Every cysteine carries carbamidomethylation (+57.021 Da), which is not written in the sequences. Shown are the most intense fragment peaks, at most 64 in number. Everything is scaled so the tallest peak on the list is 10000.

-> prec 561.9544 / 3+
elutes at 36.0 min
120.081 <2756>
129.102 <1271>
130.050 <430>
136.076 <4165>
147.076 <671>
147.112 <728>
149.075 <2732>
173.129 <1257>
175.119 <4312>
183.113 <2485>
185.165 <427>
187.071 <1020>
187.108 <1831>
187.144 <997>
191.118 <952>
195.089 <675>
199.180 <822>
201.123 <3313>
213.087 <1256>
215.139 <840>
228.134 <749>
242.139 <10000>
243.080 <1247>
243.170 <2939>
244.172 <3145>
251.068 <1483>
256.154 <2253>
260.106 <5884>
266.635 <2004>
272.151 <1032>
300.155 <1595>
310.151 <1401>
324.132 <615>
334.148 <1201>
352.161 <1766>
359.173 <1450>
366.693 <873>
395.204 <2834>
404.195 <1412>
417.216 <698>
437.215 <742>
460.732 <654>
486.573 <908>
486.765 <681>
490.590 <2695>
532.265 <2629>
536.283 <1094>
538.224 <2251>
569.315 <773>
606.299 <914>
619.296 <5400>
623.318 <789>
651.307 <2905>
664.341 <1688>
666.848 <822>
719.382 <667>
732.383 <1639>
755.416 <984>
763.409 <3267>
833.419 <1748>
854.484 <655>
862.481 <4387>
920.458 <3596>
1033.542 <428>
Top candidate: DVHGELISTLSHGYR (99%)
Elemental formula: C73H114N22O24
Explained intensity: 41%
Cleavages seen: 11 of 14
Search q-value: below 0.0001
Source protein: ABC transporter, ATP-binding protein (MXAN_1547, Q1DC24)
Location: 124-138
Organism: Myxococcus xanthus
Neutral mass: 1682.841 Da
Peaks accounted for: 136.076 Y immonium | 175.119 y1 | 187.108 a2 | 266.635 y4++ | 300.155 internal-GEL | 310.151 y5++ | 324.132 internal-HGE | 334.148 b3-H2O | 352.161 b3 | 366.693 y6++ | 395.204 y3 | 417.216 y7++ | 437.215 internal-HGEL | 460.732 y8++ | 490.590 y13+++ | 532.265 y4 | 538.224 b5 | 619.296 y5 | 623.318 a6 | 651.307 b6 | 666.848 y12++ | 732.383 y6 | 833.419 y7 | 920.458 y8 | 1033.542 y9

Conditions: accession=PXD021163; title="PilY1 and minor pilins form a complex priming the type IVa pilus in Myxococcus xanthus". The sample originates from Myxococcus xanthus DK 1622. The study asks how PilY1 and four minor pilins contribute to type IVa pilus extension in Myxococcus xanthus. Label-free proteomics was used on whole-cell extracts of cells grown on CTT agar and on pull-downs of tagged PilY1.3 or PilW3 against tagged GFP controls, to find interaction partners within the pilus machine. Recorded for this sample: strain: DK1622 derivative. Digest: trypsin. Instrument of acquisition: Q Exactive.